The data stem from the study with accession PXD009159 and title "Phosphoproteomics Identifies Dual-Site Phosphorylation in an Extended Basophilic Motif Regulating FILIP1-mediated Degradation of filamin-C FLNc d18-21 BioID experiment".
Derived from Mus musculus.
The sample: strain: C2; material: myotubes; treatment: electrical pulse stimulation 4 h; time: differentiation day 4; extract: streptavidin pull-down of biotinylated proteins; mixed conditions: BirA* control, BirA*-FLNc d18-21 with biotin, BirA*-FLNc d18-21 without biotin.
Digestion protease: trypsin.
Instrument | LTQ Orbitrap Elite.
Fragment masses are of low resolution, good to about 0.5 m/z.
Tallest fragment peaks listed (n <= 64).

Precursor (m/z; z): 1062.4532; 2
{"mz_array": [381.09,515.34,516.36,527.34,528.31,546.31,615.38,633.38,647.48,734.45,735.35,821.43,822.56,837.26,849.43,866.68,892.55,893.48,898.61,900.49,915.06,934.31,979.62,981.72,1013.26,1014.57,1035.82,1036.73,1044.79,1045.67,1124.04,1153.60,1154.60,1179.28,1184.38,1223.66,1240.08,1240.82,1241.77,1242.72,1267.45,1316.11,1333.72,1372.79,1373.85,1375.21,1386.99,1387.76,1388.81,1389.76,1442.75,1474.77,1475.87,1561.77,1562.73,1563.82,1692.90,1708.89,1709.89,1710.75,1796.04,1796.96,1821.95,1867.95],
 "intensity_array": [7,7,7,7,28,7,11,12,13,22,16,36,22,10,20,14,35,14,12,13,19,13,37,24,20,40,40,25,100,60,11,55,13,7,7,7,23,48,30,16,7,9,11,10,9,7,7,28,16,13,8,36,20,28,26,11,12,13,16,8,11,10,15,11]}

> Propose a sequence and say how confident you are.
QEASFSSFSSSSASSMTEMK(+8.01)
Match probability: 99%
Other candidates: n/a

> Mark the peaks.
{"516.36": "y4+", "546.31": "b5-NH3+", "633.38": "b6-NH3+", "647.48": "y5+", "734.45": "y6+", "821.43": "y7+", "822.56": "y7+ 13C", "892.55": "y8+", "893.48": "y8+ 13C", "898.61": "y17++", "934.31": "y18++", "979.62": "y9+", "1153.60": "y11+", "1154.60": "y11+ 13C", "1223.66": "y12-NH3+", "1240.82": "y12+", "1241.77": "y12+ 13C", "1372.79": "b14-H2O+", "1373.85": "b14-H2O+ 13C", "1387.76": "y13+", "1388.81": "y13+ 13C", "1474.77": "y14+", "1475.87": "y14+ 13C", "1561.77": "y15+", "1562.73": "y15+ 13C", "1708.89": "y16+", "1709.89": "b17+", "1710.75": "b17+ 13C", "1796.04": "y17+", "1796.96": "y17+ 13C"}